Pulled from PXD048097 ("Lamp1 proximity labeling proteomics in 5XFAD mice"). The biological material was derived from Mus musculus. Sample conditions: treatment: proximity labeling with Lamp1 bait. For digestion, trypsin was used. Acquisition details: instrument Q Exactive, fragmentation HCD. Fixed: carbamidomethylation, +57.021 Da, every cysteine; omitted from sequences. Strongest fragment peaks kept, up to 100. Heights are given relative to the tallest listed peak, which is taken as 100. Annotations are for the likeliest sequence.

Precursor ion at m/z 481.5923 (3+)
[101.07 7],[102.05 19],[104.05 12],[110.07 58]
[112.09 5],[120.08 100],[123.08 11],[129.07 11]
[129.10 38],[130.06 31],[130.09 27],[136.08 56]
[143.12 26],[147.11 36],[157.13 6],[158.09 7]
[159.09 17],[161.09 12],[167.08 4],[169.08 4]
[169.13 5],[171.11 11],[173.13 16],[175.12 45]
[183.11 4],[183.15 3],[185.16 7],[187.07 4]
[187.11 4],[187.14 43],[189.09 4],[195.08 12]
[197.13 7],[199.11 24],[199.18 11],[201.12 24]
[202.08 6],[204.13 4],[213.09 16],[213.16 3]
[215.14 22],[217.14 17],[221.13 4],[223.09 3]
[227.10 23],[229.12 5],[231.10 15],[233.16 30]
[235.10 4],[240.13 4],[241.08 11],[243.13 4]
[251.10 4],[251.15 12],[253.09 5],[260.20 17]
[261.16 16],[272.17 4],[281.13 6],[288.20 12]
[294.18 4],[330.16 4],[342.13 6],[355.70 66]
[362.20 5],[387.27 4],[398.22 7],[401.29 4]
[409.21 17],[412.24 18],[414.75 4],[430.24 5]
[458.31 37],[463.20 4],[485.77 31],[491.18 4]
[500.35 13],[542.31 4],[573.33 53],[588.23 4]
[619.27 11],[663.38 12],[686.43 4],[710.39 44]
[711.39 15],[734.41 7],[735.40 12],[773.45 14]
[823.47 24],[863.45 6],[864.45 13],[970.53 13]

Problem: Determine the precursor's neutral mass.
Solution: 1441.755 Da, where the mass equals 3 times (m/z − 1.00728).

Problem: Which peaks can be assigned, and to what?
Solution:
a1+ 102.05
H immonium 110.07
R-NH3 immonium 112.09
F immonium 120.08
y1-NH3+ 158.09
y1+ 175.12
a2+ 231.10
b2-H2O+ 241.08
y2+ 288.20
b3-H2O+ 342.13
y6++ 355.70
int(TIF) 362.20
int(FLH) 398.22
y3+ 401.29
y7++ 412.24
y4+ 458.31
y8++ 485.77
y9++ 542.31
y5+ 573.33
y6+ 710.39
y7+ 823.47
y8+ 970.53

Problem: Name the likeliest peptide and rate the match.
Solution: EETIFLHDGLIR
Reliability: confident, 99%
Other possibilities: none in contention

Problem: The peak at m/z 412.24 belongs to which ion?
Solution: At m/z 412.24 the ion is y7++, which denotes the last 7 residues (LHDGLIR), charge 2+.

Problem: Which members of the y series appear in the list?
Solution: y1, y2, y3, y4, y5, y6, y7, y8 and y9.